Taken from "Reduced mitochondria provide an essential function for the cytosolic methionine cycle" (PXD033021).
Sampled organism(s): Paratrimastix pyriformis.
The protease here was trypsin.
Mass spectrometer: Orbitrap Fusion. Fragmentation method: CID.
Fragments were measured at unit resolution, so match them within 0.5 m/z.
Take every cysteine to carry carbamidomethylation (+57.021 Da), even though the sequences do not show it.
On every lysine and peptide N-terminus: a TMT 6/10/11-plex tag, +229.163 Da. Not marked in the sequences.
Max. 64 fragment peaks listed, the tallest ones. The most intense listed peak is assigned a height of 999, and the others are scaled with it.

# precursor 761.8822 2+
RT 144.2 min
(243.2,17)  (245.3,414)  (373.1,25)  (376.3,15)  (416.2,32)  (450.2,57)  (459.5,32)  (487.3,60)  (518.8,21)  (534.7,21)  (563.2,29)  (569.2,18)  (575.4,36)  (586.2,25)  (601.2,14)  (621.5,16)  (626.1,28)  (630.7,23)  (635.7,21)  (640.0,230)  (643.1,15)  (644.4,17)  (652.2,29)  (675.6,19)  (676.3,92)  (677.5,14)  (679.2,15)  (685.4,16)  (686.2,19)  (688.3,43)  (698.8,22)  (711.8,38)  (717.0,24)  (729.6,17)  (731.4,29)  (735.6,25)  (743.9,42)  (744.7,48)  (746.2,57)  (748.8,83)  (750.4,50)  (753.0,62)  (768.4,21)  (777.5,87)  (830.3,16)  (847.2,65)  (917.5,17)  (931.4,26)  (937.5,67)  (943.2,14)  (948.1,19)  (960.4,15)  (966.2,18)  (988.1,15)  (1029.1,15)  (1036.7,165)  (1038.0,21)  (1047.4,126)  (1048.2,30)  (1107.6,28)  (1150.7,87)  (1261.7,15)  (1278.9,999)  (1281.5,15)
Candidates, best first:
#1 WFLTCVNQPE (99%)
Bond coverage: 8 of 9; Termini: one end was not made by the enzyme
Marked peaks: 245.3 [y2], 373.1 [y3], 416.2 [b1], 487.3 [y4], 563.2 [b2], 586.2 [y5], 676.3 [b3], 677.5 [b3 13C], 746.2 [y6], 753.0 [precursor-H2O^2+], 777.5 [b4], 937.5 [b5], 1036.7 [b6], 1107.6 [y9], 1150.7 [b7], 1278.9 [b8]